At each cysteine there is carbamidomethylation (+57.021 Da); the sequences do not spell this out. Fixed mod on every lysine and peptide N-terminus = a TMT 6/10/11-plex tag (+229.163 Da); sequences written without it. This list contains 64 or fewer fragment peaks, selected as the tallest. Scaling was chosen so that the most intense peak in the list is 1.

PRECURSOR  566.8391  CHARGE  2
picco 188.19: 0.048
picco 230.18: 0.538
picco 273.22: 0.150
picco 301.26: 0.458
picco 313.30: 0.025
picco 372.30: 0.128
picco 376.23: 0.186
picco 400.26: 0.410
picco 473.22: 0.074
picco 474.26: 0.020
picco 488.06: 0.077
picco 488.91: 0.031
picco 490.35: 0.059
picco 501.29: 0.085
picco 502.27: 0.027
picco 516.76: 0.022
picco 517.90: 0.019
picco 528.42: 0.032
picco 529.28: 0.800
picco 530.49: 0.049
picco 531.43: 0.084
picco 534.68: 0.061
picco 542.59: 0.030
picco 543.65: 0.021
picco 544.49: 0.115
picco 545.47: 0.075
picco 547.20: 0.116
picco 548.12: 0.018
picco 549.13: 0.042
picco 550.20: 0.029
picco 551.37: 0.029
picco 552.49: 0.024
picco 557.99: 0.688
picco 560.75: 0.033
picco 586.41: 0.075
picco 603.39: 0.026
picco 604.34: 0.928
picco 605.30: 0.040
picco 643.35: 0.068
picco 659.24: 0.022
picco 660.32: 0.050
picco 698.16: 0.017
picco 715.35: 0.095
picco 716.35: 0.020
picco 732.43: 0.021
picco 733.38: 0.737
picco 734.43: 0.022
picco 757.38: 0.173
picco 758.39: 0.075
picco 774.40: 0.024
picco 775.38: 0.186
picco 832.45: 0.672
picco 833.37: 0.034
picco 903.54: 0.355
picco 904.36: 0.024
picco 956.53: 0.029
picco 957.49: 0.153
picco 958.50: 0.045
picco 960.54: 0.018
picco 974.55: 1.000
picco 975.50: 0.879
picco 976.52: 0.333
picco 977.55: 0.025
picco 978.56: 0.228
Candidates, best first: {"AVEGGNK": 0.99}
Elemental formula: C43[13C]8H87N11[15N]2O15
Calculated mass: 1131.6654 Da
Error: -1.5 ppm
Matched intensity: 56%
Cleavages seen: 6 of 6
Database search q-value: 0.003
Measured neutral mass: 1131.664 Da
Cleavage: one end was not made by the enzyme
Residues whose order the peaks leave open: none
Peak annotations:
picco 188.19: 0.048 [unassigned]
picco 230.18: 0.538 [unassigned]
picco 273.22: 0.150 [a1]
picco 301.26: 0.458 [b1]
picco 313.30: 0.025 [unassigned]
picco 372.30: 0.128 [a2]
picco 376.23: 0.186 [y1]
picco 400.26: 0.410 [b2]
picco 473.22: 0.074 [y2-NH3]
picco 474.26: 0.020 [y2-NH3 13C]
picco 488.06: 0.077 [unassigned]
picco 488.91: 0.031 [unassigned]
picco 490.35: 0.059 [y2]
picco 501.29: 0.085 [a3]
picco 502.27: 0.027 [unassigned]
picco 516.76: 0.022 [unassigned]
picco 517.90: 0.019 [unassigned]
picco 528.42: 0.032 [unassigned]
picco 529.28: 0.800 [b3]
picco 530.49: 0.049 [unassigned]
picco 531.43: 0.084 [unassigned]
picco 534.68: 0.061 [unassigned]
picco 542.59: 0.030 [unassigned]
picco 543.65: 0.021 [unassigned]
picco 544.49: 0.115 [unassigned]
picco 545.47: 0.075 [unassigned]
picco 547.20: 0.116 [y3]
picco 548.12: 0.018 [y3 13C]
picco 549.13: 0.042 [unassigned]
picco 550.20: 0.029 [unassigned]
picco 551.37: 0.029 [unassigned]
picco 552.49: 0.024 [unassigned]
picco 557.99: 0.688 [prec-H2O²⁺]
picco 560.75: 0.033 [unassigned]
picco 586.41: 0.075 [b4]
picco 603.39: 0.026 [unassigned]
picco 604.34: 0.928 [y4]
picco 605.30: 0.040 [y4 13C]
picco 643.35: 0.068 [b5]
picco 659.24: 0.022 [unassigned]
picco 660.32: 0.050 [unassigned]
picco 698.16: 0.017 [unassigned]
picco 715.35: 0.095 [y5-H2O]
picco 716.35: 0.020 [unassigned]
picco 732.43: 0.021 [unassigned]
picco 733.38: 0.737 [y5]
picco 734.43: 0.022 [y5 13C]
picco 757.38: 0.173 [b6]
picco 758.39: 0.075 [b6 13C]
picco 774.40: 0.024 [unassigned]
picco 775.38: 0.186 [unassigned]
picco 832.45: 0.672 [y6]
picco 833.37: 0.034 [y6 13C]
picco 903.54: 0.355 [unassigned]
picco 904.36: 0.024 [unassigned]
picco 956.53: 0.029 [unassigned]
picco 957.49: 0.153 [unassigned]
picco 958.50: 0.045 [unassigned]
picco 960.54: 0.018 [unassigned]
picco 974.55: 1.000 [unassigned]
picco 975.50: 0.879 [unassigned]
picco 976.52: 0.333 [unassigned]
picco 977.55: 0.025 [unassigned]
picco 978.56: 0.228 [unassigned]

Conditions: The sample was prepared from Rattus norvegicus. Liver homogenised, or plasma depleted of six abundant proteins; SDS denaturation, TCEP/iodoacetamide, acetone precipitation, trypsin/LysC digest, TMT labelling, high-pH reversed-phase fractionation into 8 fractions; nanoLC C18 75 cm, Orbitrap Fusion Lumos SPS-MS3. Digested with trypsin. Which instrument and fragmentation? Orbitrap Fusion Lumos and CID. Fragment m/z values are accurate only to about 0.5.